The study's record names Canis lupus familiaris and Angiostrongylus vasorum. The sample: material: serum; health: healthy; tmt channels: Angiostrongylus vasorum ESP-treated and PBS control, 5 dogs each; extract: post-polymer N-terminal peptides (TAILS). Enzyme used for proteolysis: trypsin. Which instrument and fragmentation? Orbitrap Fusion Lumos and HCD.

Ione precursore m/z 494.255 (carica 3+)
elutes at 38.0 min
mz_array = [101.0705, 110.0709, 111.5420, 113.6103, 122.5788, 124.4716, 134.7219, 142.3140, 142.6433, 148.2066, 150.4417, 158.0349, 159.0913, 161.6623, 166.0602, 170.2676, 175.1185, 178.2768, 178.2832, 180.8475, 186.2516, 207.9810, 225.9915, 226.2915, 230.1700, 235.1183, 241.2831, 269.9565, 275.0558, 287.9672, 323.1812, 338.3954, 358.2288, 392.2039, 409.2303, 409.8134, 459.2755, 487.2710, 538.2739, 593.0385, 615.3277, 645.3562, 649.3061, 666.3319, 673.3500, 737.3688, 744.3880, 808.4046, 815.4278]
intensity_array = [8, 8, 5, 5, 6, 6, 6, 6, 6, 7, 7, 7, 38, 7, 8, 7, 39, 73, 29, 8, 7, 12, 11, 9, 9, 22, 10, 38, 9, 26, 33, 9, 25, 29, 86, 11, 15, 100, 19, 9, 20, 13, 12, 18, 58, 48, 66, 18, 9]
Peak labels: y1 +R = 175.1185, y3 +PH = 409.2303, y4 +E = 538.2739, y5 +Q = 666.3319, y6 +A = 737.3688, y7 +A = 808.4046, b1 +(tmt)-Q = 358.2288, b2 +E = 487.2710, b3 +W = 673.3500, b4 +A = 744.3880, b5 +A = 815.4278, y3-NH3 = 392.2039, y5-NH3 = 649.3061, a2 = 459.2755, a3 = 645.3562, int(PH) = 235.1183, immonium Q = 101.0705, immonium H = 110.0709, immonium W = 159.0913, whole tag = 230.1700
Match: (tmt)-QEWAAQEPHR, confident
Mods: a TMT 6/10/11-plex tag on the N-terminus
Cleavages seen: 8 of 9
Termini: one end was not made by the enzyme